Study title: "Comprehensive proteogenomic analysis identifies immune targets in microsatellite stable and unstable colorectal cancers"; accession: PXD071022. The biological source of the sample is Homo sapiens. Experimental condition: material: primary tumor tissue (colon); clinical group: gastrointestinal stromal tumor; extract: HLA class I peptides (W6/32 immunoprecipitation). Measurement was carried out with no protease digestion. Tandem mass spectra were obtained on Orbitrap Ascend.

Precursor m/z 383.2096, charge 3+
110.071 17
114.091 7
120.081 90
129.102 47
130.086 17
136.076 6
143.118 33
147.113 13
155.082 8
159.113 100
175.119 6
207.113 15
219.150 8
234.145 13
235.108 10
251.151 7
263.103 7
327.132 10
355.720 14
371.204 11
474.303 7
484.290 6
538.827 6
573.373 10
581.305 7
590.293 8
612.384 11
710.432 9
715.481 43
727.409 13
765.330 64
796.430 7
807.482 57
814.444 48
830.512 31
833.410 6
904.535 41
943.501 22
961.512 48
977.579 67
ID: SVFSDKLHSK - high
Chemical formula: C51H82N14O16 | Calculated monoisotopic mass: 1146.6033 Da | Precursor mass error: +3.2 ppm | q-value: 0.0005 | Precursor neutral mass: 1146.607 Da | Stretches of unproven order: S1-V2
Ions assigned: 110.071 Imm-H, 120.081 Imm-F, 129.102 y(1)-H2O, 130.086 y(1)-NH3, 147.113 y(1), 159.113 a(2), 207.113 int. FS-CO, 234.145 y(2), 235.108 int. FS, 251.151 int. LH, 371.204 y(3), 484.290 y(4), 612.384 y(5), 727.409 y(6), 796.430 y(7)-H2O, 814.444 y(7), 943.501 y(8)-H2O, 961.512 y(8)